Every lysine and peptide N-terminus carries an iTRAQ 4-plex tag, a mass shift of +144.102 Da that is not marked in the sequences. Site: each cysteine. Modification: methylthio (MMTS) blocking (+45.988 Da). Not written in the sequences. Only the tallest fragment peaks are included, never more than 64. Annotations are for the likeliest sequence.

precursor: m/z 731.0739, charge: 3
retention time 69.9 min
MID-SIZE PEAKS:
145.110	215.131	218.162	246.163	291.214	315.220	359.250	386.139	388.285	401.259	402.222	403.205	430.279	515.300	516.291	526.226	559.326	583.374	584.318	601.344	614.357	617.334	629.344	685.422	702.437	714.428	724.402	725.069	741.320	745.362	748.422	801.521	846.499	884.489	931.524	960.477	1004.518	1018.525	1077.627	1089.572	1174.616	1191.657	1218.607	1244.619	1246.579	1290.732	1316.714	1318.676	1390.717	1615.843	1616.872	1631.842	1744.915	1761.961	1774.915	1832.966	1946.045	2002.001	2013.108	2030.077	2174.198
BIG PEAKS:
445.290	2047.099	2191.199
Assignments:
145.11: intact tag
218.16: a1
291.21: y1
401.26: y6^2
430.28: b3
445.29: y3
559.33: b4
685.42: y5-NH3
702.44: y5
725.07: parent-H2O^3
801.52: y6
1077.63: y8
1174.62: y9-NH3
1191.66: y9
1244.62: b10-NH3
1290.73: y10
1390.72: b11
1615.84: y13-NH3
1744.92: y14-NH3
1761.96: y14
1832.97: y15
1946.05: y16
2191.20: parent
Proposed sequence: TLAEGERVNFEVTRGPK (99%)
Molecular formula: C90[13C]6H159N27[15N]2O29
Monoisotopic mass: 2190.2001 Da
Mass error: -0.1 ppm
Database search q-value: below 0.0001
Protein: Cold-shock protein (A4H96_05825, A0A179BJ69)

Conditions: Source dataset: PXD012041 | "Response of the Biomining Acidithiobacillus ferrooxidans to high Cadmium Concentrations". Biological source: Acidithiobacillus ferrooxidans ATCC 53993. Sample conditions: strain: ATCC 53993; material: cells; itraq mix: control (114), adapted to 100 mM CdSO4 (115), 60 min shock in 75 mM CdSO4 (116). Peptides were generated by digestion with trypsin. MS instrument: TripleTOF 5600.